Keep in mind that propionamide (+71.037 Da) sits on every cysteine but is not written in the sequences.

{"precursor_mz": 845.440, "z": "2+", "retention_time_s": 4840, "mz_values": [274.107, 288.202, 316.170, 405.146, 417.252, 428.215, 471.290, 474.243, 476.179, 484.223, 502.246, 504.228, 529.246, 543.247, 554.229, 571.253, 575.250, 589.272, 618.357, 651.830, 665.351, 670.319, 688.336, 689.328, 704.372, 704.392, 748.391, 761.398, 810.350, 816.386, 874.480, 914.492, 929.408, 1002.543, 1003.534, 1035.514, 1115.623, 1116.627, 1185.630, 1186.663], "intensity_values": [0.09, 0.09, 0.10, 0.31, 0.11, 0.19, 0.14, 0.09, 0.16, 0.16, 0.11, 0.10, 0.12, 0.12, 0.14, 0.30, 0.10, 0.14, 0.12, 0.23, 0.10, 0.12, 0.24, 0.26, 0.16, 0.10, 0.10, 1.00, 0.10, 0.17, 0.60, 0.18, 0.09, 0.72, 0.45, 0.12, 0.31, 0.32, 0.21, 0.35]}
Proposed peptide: VSEGMALQLGCLELR (prob. 0.99)
PTMs: only the fixed ones
Molecular formula: C71H124N20O23S2
Explained intensity: 55%
Backbone bonds with an ion: 8 of 14
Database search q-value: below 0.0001
Protein match: Protein-tyrosine kinase 2-beta (PTK2B, Q14289)
Precursor neutral mass: 1688.865 Da
Order not shown by the fragments: V1-M5, C11-L12, L14-R15
Fragment annotation: y2 = 288.202, int. MAL = 316.170, int. SEGM = 405.146, y3 = 417.252, b6 = 575.250, b7-H2O = 670.319, b7 = 688.336, y5 = 704.372, y6 = 761.398, b8 = 816.386, y7 = 874.480, y8 = 1002.543, y9 = 1115.623, y9 isotope = 1116.627, y10 = 1186.663

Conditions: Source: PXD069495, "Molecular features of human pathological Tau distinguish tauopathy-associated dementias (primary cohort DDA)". The sample is from Homo sapiens. Peptides were generated by digestion with trypsin. These spectra were measured on timsTOF Pro.